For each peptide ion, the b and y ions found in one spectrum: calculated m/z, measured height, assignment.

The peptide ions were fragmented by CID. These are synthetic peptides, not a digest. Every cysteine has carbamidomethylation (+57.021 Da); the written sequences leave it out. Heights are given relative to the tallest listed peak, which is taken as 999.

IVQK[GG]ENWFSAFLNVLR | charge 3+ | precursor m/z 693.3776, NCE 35
213.160 80 b2
288.203 200 y2
307.703 10 y5 2+
341.218 150 b3
381.237 120 y6 2+
387.271 120 y3
416.756 30 y7 2+
460.272 40 y8 2+
501.314 999 y4
506.764 100 b7 2+
533.806 110 y9 2+
580.298 220 b8 2+
583.356 90 b4
614.398 839 y5
623.814 50 b9 2+
626.846 60 y10 2+
659.333 260 b10 2+
712.399 100 b5
732.867 230 b11 2+
748.388 40 y12 2+
761.467 889 y6
789.409 170 b12 2+
826.442 90 b6
832.504 430 y7
846.431 60 b13 2+
919.536 899 y8
952.507 310 b15 2+
983.021 60 y15 2+
1012.521 150 b7
1066.604 150 y9
1159.589 70 b8
1246.621 20 b9
1252.684 10 y10
1317.659 40 b10
1464.727 10 b11

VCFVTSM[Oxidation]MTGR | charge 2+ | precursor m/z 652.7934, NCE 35
232.140 150 y2
260.106 300 b2
306.136 10 y5 2+
333.188 100 y3
349.652 40 y6 2+
400.175 20 y7 2+
407.175 460 b3
464.229 190 y4
506.243 440 b4
523.244 130 y9 2+
603.259 400 y10 2+
607.291 190 b5
611.264 210 y5
694.323 40 b6
698.296 440 y6
799.344 899 y7
841.358 100 b7
898.412 539 y8
972.399 90 b8
1045.480 999 y9
1073.446 130 b9
1130.468 50 b10

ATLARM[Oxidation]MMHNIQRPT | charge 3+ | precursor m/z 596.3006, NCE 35
217.118 130 y2
373.219 130 y3
433.236 304 y7 2+
461.719 87 b8 2+
498.756 87 y8 2+
501.278 608 y4
513.314 130 b5
530.248 608 b9 2+
564.276 217 y9 2+
587.270 912 b10 2+
614.362 739 y5
637.794 87 y10 2+
643.812 217 b11 2+
660.350 43 b6
707.841 130 b12 2+
715.844 87 y11 2+
728.405 999 y6
751.363 304 y12 2+
785.892 348 b13 2+
791.390 87 b7
807.905 608 y13 2+
834.418 261 b14 2+
858.429 174 y14 2+
865.464 261 y7
922.431 391 b8

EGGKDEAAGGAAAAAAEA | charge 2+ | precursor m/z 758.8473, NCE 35
219.098 10 y2
290.135 80 y3
361.172 110 y4
372.188 40 b4
408.180 20 b9 2+
432.209 150 y5
472.209 30 b11 2+
487.215 40 b5
503.246 150 y6
507.728 60 b12 2+
543.247 140 b13 2+
574.283 160 y7
578.765 330 b14 2+
614.284 749 b15 2+
616.257 140 b6
637.305 10 y15 2+
645.320 100 y8
649.802 819 b16 2+
665.815 40 y16 2+
687.294 320 b7
694.326 50 y17 2+
702.342 160 y9
714.323 999 b17 2+
815.353 160 b9
830.400 280 y11
872.374 100 b10
901.437 150 y12
943.412 270 b11
1014.449 330 b12
1030.480 80 y13
1085.486 390 b13
1145.507 30 y14
1156.523 340 b14
1227.560 330 b15
1298.597 230 b16

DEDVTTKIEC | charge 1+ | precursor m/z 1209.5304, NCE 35
360.104 30 b3
459.172 50 b4
549.270 120 y4
560.220 80 b5
650.318 130 y5
661.268 120 b6
751.365 150 y6
789.362 120 b7
850.434 170 y7
902.447 999 b8
965.461 100 y8
1031.489 699 b9
1094.503 200 y9